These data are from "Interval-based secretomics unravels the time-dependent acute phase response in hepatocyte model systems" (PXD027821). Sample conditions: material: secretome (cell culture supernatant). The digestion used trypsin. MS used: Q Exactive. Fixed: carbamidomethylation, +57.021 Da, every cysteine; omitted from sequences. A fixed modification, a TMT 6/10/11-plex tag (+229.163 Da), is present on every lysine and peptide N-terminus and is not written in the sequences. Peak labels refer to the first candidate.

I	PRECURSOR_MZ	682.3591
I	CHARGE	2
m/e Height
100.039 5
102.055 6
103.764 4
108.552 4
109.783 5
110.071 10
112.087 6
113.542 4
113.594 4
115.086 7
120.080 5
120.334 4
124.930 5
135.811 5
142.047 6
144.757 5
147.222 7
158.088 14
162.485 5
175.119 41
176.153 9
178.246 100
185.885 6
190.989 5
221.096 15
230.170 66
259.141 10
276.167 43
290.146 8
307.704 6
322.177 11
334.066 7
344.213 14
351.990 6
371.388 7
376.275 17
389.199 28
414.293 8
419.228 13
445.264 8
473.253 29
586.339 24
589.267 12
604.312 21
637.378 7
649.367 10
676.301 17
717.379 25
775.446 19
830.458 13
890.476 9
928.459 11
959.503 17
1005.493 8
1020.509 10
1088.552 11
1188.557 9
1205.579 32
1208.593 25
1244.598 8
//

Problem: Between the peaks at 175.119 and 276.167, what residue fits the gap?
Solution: The separation is 101.048, consistent with threonine (T) at residue mass 101.048.

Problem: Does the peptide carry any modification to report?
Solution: Negative.

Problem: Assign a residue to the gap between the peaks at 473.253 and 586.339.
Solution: Here the gap is 113.086, a match for leucine or isoleucine (L/I) with its residue mass of 113.084.

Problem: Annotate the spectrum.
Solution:
m/z 102.055: imm E
m/z 112.087: imm R-17
m/z 175.119: y1
m/z 230.170: tag ion
m/z 259.141: y2-17
m/z 276.167: y2
m/z 344.213: b1
m/z 445.264: a2
m/z 473.253: b2
m/z 586.339: b3
m/z 717.379: b4
m/z 830.458: b5
m/z 959.503: b6
m/z 1020.509: y8
m/z 1088.552: b7

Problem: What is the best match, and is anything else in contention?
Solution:
* NELMLEETR, confident

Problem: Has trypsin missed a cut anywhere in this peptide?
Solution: The peptide contains none.

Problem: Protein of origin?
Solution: DDB1- and CUL4-associated factor 6 (DCAF6, Q58WW2), residues 809 to 817.

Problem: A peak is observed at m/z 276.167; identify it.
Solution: The annotation at m/z 276.167 is y2, which stands for the last 2 residues (TR), charge 1+.